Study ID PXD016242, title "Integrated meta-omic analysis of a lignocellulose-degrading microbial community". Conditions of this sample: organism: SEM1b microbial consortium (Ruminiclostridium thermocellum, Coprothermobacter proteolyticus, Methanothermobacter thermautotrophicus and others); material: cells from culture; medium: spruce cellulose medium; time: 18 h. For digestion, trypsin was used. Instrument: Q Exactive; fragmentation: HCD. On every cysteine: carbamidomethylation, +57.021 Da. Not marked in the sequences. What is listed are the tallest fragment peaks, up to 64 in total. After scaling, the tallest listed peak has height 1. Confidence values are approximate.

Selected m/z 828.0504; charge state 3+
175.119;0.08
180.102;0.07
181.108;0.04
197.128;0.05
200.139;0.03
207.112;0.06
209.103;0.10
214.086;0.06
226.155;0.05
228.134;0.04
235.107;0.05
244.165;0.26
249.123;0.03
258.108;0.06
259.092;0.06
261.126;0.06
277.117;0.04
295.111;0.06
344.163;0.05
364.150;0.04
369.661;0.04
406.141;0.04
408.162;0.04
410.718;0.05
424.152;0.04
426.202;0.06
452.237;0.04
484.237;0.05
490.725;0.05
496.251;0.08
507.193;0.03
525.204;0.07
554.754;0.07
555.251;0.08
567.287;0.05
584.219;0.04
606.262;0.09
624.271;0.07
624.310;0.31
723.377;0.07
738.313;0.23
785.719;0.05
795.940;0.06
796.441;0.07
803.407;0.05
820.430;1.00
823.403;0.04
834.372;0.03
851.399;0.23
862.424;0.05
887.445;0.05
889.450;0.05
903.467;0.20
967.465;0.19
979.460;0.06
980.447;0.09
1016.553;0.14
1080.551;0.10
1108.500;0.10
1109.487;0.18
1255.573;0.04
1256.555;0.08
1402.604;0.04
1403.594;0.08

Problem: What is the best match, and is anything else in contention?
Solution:
1. HADNSVNIQEFM[Oxidation]IM[Oxidation]PVGASSFR, probability 90%

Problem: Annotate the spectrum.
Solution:
175.119	y1
181.108	a2
197.128	internal PV
200.139	internal NI-CO
207.112	internal SF-CO
209.103	b2
228.134	internal NI
235.107	internal SF
249.123	internal EF-CO
258.108	internal QE
261.126	internal M[Oxidation]I
277.117	internal EF
295.111	internal FM[Oxidation]
344.163	internal M[Oxidation]PV
369.661	b7²⁺
406.141	internal EFM[Oxidation]-H2O
408.162	internal M[Oxidation]IM[Oxidation]
410.718	y8²⁺
424.152	internal EFM[Oxidation]
426.202	b8²⁺
452.237	y9-CH4SO²⁺
484.237	y9²⁺
496.251	y4
507.193	b5-H2O
525.204	b5
554.754	b10²⁺
555.251	b10²⁺ M+1
567.287	y5
606.262	b6-H2O
624.271	b6
624.310	y6
723.377	y7
738.313	b7
803.407	y8-NH3
820.430	y8
823.403	a8
834.372	b8-NH3
851.399	b8
903.467	y9-CH4SO
967.465	y9
979.460	b9
1016.553	y10-CH4SO
1080.551	y10
1108.500	b10
1255.573	b11
1402.604	b12

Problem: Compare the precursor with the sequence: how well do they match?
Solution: The calculated m/z is 828.0545, so the error is -5.0 ppm.

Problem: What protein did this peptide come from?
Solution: Enolase (eno, A3DBQ5, Acetivibrio thermocellus), residues 158 to 179.

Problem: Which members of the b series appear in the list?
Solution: b2, b5, b6, b7, b8, b9, b10, b11 and b12.